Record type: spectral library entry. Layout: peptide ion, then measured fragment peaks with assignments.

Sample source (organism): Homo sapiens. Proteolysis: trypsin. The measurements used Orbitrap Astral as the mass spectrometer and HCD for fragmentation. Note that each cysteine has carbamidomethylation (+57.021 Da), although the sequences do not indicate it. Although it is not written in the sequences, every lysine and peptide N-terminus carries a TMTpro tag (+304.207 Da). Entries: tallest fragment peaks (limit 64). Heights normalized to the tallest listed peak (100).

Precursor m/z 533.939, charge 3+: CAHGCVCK
  110.07	92 imm. H
  175.12	5
  192.08	5
  195.09	6 internal HG
  209.10	9 internal AH
  218.06	13 internal GC
  230.17	10
  232.11	14
  232.18	6
  233.18	6
  305.21	20 cleaved tag
  306.18	5 y2(2+)
  322.67	5
  323.18	100
  337.17	88 b3(2+)
  351.69	9
  364.71	6
  365.68	69 b4(2+)
  366.19	6
  374.20	11
  374.23	6
  379.72	7
  388.29	7
  400.19	25
  422.70	6
  431.70	58
  435.73	8 y4(2+)
  437.25	5 a1
  445.27	6
  445.70	45 b5(2+)
  451.32	36 y1
  454.21	7
  465.24	43 b1
  481.24	20
  495.23	9 b6(2+)
  508.28	23 a2
  512.29	8
  512.62	23
  517.23	5
  536.28	65 b2
  579.29	7
  611.35	85 y2
  645.35	11 a3
  648.30	10
  661.55	6
  664.86	5
  673.34	21 b3
  681.31	8
  685.83	11
  687.86	5
  690.86	5
  697.84	6
  698.31	7
  710.42	21 y3
  721.84	14
  721.90	11
  722.35	15
  723.36	5
  799.40	5
  870.45	9 y4
  890.39	12 b5
  927.47	26 y5
  1283.56	7
  1289.57	10
Match confidence: 99%

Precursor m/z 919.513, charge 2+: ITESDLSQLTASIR
  110.07	18
  112.09	8 imm. R-NH3
  116.07	7
  158.09	13 y1-NH3
  175.12	66 y1
  201.12	6 internal LS
  215.14	6 internal LT
  230.17	20
  232.18	6
  233.18	10
  271.18	5 y2-NH3
  305.21	32 cleaved tag
  358.21	7 y3-NH3
  359.24	5
  375.23	9 y3
  390.30	39 a1
  391.74	16
  416.72	6
  418.30	55 b1
  446.27	10 y4
  448.29	6
  468.27	6
  516.78	11
  519.35	13 b2
  547.32	15 y5
  591.67	6
  645.42	17
  648.39	10 b3
  660.40	7 y6
  732.42	7
  735.42	8 b4
  788.46	8 y7
  850.45	40 b5
  875.49	14 y8
  898.00	5
  901.42	9
  910.51	6 precursor-H2O(2+)
  911.00	8 precursor-NH3(2+)
  963.53	13 b6
  970.58	6 y9-H2O
  988.58	100 y9
  1032.55	6 b7-H2O
  1050.56	8 b7
  1103.61	11 y10
  1141.49	7
  1178.63	8 b8
  1190.64	23 y11
  1319.68	15 y12
  1376.70	6
  1402.71	6 y13-H2O
  1420.73	51 y13
  1608.85	9
  1635.87	7
  1647.88	6
  1658.88	9
  1659.88	11
  1662.87	9
  1664.88	8
  1675.89	18
  1676.89	44
  1677.88	53
  1679.89	17
  1680.89	27
  1682.91	45
Match confidence: 99%

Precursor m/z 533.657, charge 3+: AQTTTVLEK
  110.07	7
  136.08	6
  167.08	19
  173.13	9 internal TV-CO
  185.09	20
  185.16	6
  201.12	7 internal TV
  226.15	9
  230.17	17
  232.18	6
  233.18	8
  252.66	7
  268.13	7
  269.13	9
  285.12	5
  289.18	7
  294.18	8
  303.18	23
  305.21	24 cleaved tag
  321.70	7
  326.68	7
  331.19	5
  335.69	33
  362.23	6
  364.20	11
  373.21	9
  376.25	34 b1
  377.21	14
  386.22	70
  386.71	7
  393.28	7
  395.22	46
  418.30	16
  444.76	6
  450.32	6
  451.32	100 y1
  461.34	6
  475.32	9
  476.29	5
  504.31	42 b2
  538.35	15
  558.36	6
  562.35	22 y2-H2O
  574.83	5
  576.33	20
  579.36	5
  580.36	87 y2
  587.35	13 b3-H2O
  590.35	9
  600.05	6
  605.36	41 b3
  606.38	9
  660.37	5
  670.26	5
  688.39	12 b4-H2O
  692.45	6
  693.45	64 y3
  706.40	20 b4
  771.43	7
  789.44	61 b5-H2O
  792.51	9 y4
  807.45	43 b5
  888.50	5 b6-H2O
  906.52	14 b6
Match confidence: 99%

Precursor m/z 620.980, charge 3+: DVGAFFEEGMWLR
  113.07	1
  120.08	100 imm. F
  158.09	3 y1-NH3
  159.09	10 imm. W
  175.12	11 y1
  186.09	1
  203.07	2
  219.15	2
  230.17	2
  233.18	2
  241.08	2 internal EE-H2O
  249.12	4 internal FE-CO
  259.09	2 internal EE
  267.15	2 internal FF-CO
  272.17	2
  277.12	5 internal FE
  288.21	3 y2
  295.14	2 internal FF
  300.10	1
  305.21	1 cleaved tag
  316.12	2 internal EEG
  318.12	4 internal MW
  332.12	1
  375.15	2 internal GMW
  420.24	10 b1
  447.15	1 internal EEGM
  451.23	2
  451.32	3
  457.25	2 y3-NH3
  458.19	1
  460.29	1
  474.28	6 y3
  506.33	1
  519.31	3 b2
  564.31	2
  576.33	17 b3
  587.96	1
  605.32	5 y4
  619.37	7 a4
  645.32	2 y5-NH3
  646.37	1
  647.37	36 b4
  662.34	15 y5
  703.07	1
  766.44	6 a5
  773.38	2 y6-H2O
  774.38	3
  787.37	2
  791.39	12 y6
  793.39	7
  794.44	22 b5
  851.45	1
  854.38	1
  880.44	2
  892.46	2
  903.42	2
  913.51	1
  916.47	2
  920.43	15 y7
  1009.04	1
  1067.50	8 y8
  1068.16	1
  1071.72	2
  1300.71	1
Match confidence: 99%